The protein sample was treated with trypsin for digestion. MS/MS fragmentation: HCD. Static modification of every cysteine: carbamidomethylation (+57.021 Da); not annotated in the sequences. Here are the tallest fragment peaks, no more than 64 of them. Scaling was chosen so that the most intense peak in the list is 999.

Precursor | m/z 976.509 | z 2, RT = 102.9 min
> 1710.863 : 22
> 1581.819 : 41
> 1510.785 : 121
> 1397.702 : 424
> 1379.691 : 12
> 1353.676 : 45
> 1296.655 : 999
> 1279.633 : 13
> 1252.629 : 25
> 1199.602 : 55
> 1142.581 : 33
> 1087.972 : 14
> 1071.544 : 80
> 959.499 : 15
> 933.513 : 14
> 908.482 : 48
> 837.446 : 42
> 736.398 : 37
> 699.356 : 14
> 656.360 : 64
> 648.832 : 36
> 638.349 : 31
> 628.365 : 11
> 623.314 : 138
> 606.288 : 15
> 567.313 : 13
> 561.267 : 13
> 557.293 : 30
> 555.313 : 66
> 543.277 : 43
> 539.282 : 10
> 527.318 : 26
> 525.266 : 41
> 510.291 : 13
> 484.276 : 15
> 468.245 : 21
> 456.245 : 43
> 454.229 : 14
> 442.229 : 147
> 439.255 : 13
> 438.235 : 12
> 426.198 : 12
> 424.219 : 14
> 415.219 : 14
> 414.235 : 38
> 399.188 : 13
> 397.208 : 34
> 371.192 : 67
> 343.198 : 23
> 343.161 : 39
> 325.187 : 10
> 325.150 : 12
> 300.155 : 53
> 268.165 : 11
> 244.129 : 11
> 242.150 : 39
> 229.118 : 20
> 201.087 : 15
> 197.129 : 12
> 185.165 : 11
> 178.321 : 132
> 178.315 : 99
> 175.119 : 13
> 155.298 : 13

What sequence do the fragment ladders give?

The precursor at m/z 976.509, charge 2+, has a neutral mass of 1951.003 Da.

Beginning at water plus a proton (19.018), read the y ions from the C-terminus:
y1 175.119: +156.101 = R
y? 623.314: +448.195 = a gap of unknown composition
y? 736.398: +113.084 = L/I
y? 837.446: +101.048 = T
y? 908.482: +71.036 = A
y? 1071.544: +163.062 = Y
y? 1142.581: +71.037 = A
y? 1199.602: +57.021 = G
y? 1296.655: +97.053 = P
y? 1397.702: +101.047 = T
y? 1510.785: +113.083 = L/I
y? 1581.819: +71.034 = A
y? 1710.863: +129.044 = E
MH+ - last y ion: 241.15 = tentatively L/I + Q, order unknown

b ions: N-terminus first, starting mass one proton (1.007):
b? 242.150: +241.143 = tentatively L/I + Q, order unknown
b? 371.192: +129.042 = E
b? 442.229: +71.037 = A
b? 555.313: +113.084 = L/I
b? 656.360: +101.047 = T

So far the sequence reads [241.143 Da]EALTPGAYATL[448.195 Da]R, with masses in place of the unread parts. Any L could be I.

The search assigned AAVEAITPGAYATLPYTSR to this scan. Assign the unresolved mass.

AAV accounts for the 241.143 gap (calc. 241.143).
PYTS accounts for the 448.195 gap (calc. 448.196).
Whole peptide: calculated 1951.005 Da, measured 1951.003.

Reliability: confident, 99%
Marked peaks: 175.12 -> y1, 623.31 -> y5, 736.40 -> y6, 837.45 -> y7, 908.48 -> y8, 1071.54 -> y9, 1142.58 -> y10, 1199.60 -> y11, 1296.66 -> y12, 648.83 -> y12++, 1397.70 -> y13, 699.36 -> y13++, 1510.79 -> y14, 1581.82 -> y15, 1710.86 -> y16, 242.15 -> b3, 371.19 -> b4, 442.23 -> b5, 555.31 -> b6, 656.36 -> b7, 606.29 -> y5-NH3, 1279.63 -> y12-NH3, 1379.69 -> y13-H2O, 424.22 -> b5-H2O, 638.35 -> b7-H2O, 343.20 -> a4, 414.24 -> a5, 527.32 -> a6, 628.37 -> a7, 201.09 -> internal-EA, 229.12 -> internal-VE, 300.16 -> internal-AVE, 415.22 -> internal-EAIT, 561.27 -> internal-PGAYAT